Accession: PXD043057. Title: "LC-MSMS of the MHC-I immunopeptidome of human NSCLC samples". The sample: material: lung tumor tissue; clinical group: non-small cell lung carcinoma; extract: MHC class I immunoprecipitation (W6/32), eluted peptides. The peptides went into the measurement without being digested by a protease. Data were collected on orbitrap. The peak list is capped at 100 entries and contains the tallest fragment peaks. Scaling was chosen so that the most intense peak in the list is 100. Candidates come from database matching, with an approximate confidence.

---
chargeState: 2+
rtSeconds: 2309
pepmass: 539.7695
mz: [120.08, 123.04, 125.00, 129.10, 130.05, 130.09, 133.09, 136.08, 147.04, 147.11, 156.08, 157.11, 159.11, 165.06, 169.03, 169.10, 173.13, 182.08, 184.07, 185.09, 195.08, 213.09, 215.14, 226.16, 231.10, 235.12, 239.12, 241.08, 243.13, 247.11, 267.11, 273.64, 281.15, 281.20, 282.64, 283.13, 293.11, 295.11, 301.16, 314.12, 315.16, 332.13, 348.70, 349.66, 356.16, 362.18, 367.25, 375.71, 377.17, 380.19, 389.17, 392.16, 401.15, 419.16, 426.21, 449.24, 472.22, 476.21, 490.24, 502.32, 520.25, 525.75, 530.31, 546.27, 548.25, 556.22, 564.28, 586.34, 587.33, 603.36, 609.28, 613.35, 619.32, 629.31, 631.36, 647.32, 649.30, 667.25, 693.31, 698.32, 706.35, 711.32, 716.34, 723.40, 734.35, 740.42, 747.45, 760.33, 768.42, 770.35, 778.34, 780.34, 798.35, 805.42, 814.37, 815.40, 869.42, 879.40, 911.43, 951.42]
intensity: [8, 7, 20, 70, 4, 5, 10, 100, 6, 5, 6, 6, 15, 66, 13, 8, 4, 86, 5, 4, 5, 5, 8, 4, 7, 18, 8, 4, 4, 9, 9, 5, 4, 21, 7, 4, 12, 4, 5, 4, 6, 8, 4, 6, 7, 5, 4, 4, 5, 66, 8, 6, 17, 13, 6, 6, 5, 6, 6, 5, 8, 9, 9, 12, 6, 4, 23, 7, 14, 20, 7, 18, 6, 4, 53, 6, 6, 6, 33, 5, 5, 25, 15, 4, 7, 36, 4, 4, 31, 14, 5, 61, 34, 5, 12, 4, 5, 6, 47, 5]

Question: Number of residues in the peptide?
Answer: Length: 8 residues.

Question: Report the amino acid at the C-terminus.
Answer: That is tyrosine (Y).

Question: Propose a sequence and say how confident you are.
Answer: RPLYTHEY, probability 0.95

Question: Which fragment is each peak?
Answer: Y immonium (136.08); y1 (182.08); y2-H2O (293.11); b3 (367.25); b6-H2O++ (375.71); b7++ (449.24); a4 (502.32); b4 (530.31); a5 (603.36); b5-H2O (613.35); b5 (631.36); a6 (740.42); b6 (768.42)

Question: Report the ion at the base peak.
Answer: m/z 136.08: Y immonium, the immonium ion of tyrosine.

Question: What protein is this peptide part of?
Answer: Translocation protein SEC62 (SEC62, Q99442), residues 279 to 286.

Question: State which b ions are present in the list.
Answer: b3, b4, b5, b6 and b7.